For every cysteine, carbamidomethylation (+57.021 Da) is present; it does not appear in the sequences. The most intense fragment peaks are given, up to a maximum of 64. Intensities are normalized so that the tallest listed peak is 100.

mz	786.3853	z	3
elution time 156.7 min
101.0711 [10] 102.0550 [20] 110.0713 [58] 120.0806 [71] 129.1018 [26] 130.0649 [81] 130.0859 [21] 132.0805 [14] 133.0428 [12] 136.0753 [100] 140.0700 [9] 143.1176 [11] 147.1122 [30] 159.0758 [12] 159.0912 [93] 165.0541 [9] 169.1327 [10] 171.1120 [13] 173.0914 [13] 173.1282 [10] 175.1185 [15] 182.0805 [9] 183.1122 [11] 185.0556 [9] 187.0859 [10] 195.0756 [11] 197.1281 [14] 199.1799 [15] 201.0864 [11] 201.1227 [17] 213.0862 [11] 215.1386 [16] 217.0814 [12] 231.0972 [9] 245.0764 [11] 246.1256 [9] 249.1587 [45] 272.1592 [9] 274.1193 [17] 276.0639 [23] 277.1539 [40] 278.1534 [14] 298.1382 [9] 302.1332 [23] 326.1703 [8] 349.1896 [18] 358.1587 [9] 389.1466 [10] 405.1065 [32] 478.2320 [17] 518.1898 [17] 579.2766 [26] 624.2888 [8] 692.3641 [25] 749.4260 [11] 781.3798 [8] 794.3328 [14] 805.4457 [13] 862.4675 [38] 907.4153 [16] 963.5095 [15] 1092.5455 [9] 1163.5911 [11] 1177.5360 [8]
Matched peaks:
m/z 147.1122: y1
m/z 278.1534: y2
m/z 349.1896: y3
m/z 478.2320: y4
m/z 579.2766: y5
m/z 692.3641: y6
m/z 805.4457: y7
m/z 862.4675: y8
m/z 963.5095: y9
m/z 1092.5455: y10
m/z 1163.5911: y11
m/z 277.1539: b2
m/z 794.3328: b6
m/z 907.4153: b7
m/z 129.1018: y1-H2O
m/z 130.0859: y1-NH3
m/z 249.1587: a2
m/z 143.1176: internal-GL-CO
m/z 159.0758: internal-TG
m/z 171.1120: internal-GL
m/z 173.0914: internal-TA
m/z 197.1281: internal-LT-H2O
m/z 201.0864: internal-AE
m/z 213.0862: internal-ET-H2O
m/z 215.1386: internal-LT
m/z 217.0814: internal-DE-CO
m/z 231.0972: internal-ET
m/z 245.0764: internal-DE
m/z 246.1256: internal-LC-CO
m/z 272.1592: internal-TGL
m/z 274.1193: internal-LC
m/z 276.0639: internal-CD
m/z 302.1332: internal-TAE
m/z 358.1587: internal-DEI
m/z 389.1466: internal-LCD
m/z 405.1065: internal-CDE
m/z 518.1898: internal-LCDE
m/z 102.0550: imm(E)
m/z 133.0428: imm(C(cam))
m/z 136.0753: imm(Y)
m/z 159.0912: imm(W)
Peptide candidates:
1. IYLCDEIWTAETGLLTEAMK	99%
Precursor mass error: +0.4 ppm
Backbone bonds with an ion: 14 of 19
Order not shown by the fragments: I1-Y2, L3-E6, W8-T9

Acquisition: Taxonomy: Brugia malayi. Recorded for this sample: material: microfilariae; time: microfilariae; treatment: PNGase F deglycosylation in 18O water; extract: total tryptic peptides (no enrichment). Digest: trypsin. Acquired on Q Exactive with HCD.